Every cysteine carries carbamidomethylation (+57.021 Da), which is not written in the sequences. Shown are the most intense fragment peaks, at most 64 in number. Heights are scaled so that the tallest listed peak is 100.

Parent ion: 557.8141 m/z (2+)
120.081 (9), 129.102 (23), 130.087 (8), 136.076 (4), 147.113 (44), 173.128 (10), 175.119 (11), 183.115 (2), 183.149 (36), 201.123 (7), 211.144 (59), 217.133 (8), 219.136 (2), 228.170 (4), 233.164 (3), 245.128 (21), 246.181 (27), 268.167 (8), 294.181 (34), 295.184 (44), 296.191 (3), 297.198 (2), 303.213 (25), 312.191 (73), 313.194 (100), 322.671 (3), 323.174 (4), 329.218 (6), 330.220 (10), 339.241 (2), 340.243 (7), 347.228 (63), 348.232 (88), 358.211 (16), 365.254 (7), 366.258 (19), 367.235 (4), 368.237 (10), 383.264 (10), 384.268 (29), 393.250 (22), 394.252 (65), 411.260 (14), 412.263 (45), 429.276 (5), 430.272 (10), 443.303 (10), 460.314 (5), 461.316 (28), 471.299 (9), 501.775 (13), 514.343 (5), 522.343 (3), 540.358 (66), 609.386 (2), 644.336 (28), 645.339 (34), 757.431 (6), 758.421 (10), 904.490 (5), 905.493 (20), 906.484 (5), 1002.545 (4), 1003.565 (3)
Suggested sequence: LPFIPEDKR, fairly high, 95%
Monoisotopic mass: 1113.6182 Da
Error: -4.1 ppm
Share of listed intensity explained: 17%
Backbone bonds with an ion: 5 of 8
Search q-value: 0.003
Source protein: Dihydrolipoyl dehydrogenase (lpdA, Q5ZVD8)
Species: Legionella pneumophila
Residues the ladder does not order: L1-P2, P5-D7
Identified fragments: 211.14 b2; 183.15 a2; 644.34 y5; 303.21 y2; 358.21 b3; 175.12 y1; 330.22 a3; 443.30 a4; 120.08 Imm-F; 471.30 b4; 904.49 y7; 322.67 y5++

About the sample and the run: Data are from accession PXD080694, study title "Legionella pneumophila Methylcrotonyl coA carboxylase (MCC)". The study's record names Legionella pneumophila subsp. pneumophila and Legionella pneumophila subsp. pneumophila str. Philadelphia 1. The sample: strain: Philadelphia 1 (ATCC 33152); extract: StrepXT affinity purification, SDS-PAGE gel band. The digestion used trypsin. For these measurements the instrument was Orbitrap Exploris 240.